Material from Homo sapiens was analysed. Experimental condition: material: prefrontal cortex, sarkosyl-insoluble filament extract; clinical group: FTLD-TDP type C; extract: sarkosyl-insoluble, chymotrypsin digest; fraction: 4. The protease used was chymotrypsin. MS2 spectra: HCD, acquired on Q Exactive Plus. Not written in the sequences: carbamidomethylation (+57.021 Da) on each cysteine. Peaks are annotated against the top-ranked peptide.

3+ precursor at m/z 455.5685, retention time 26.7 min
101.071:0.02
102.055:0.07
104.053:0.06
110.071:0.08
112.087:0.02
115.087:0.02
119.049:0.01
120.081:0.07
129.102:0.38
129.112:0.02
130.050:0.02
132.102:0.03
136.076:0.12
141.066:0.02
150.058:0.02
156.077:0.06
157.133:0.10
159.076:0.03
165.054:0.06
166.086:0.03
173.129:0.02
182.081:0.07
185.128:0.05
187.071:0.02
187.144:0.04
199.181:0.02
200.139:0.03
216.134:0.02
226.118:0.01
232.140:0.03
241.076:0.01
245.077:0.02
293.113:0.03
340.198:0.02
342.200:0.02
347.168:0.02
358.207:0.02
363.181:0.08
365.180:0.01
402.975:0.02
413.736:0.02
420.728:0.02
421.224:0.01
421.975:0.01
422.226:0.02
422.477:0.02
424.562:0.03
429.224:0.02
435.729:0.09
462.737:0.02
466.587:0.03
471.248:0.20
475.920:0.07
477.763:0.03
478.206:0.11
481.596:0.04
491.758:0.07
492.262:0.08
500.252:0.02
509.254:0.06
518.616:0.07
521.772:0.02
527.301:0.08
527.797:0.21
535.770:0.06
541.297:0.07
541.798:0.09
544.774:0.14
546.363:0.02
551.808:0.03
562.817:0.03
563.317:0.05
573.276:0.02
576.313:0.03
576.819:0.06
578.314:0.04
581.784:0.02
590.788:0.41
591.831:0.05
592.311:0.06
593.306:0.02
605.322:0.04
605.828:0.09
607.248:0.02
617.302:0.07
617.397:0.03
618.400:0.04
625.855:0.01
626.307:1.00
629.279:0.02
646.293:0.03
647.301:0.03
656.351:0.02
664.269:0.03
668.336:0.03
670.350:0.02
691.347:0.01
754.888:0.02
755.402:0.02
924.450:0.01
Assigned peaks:
101.071	imm(Q)
102.055	imm(E)
112.087	imm(R-NH3)
129.112	imm(R)
136.076	imm(Y)
157.133	a2
182.081	y1
185.128	b2
293.113	y2-H2O
413.736	b7²⁺
581.784	y9-H2O²⁺
590.788	y9²⁺
592.311	b10²⁺
617.302	y10-H2O²⁺
626.307	y10²⁺
Call: IASNRQRLDEY
Chance of being right: 98%
Molecular formula: C57H93N19O20
Precursor mass error: -0.6 ppm
Matched intensity: 35%
Backbone bonds with an ion: 4 of 10
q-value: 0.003
Observed mass: 1363.684 Da
Order taken from the database: S3-R7, L8-E10